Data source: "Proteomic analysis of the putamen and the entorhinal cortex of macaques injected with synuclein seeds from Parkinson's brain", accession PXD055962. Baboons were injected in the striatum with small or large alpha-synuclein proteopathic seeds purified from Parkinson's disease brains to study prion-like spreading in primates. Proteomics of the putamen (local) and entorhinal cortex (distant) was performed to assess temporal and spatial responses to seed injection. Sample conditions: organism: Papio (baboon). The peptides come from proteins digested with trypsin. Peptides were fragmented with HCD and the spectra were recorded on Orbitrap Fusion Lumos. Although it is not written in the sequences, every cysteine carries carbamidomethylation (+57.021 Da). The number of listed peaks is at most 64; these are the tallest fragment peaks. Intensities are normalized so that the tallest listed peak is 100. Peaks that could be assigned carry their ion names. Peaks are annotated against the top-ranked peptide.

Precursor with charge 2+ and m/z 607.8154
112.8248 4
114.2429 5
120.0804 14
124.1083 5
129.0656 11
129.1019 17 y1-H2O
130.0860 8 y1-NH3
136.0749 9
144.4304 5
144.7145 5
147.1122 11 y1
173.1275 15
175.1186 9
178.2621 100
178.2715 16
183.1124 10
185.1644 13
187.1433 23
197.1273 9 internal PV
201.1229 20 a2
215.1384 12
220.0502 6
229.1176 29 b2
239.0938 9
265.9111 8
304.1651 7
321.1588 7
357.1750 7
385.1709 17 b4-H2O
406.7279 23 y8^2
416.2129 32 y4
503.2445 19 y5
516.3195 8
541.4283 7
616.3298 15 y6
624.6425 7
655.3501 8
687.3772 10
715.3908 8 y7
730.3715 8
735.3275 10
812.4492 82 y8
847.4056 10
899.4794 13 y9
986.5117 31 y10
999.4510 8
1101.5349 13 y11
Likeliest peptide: LDSSPVLSPGDK
P(correct): 99%
Elemental formula: C52H87N13O20
Calculated mass: 1213.6190 Da
Cleavages seen: 9 of 11
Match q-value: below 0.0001
Protein: non-specific serine/threonine protein kinase (MINK1, A0A2I3MEI7)
Location: 775-786
Precursor neutral mass: 1213.616 Da
Order not fixed by the main ion series: P9-D11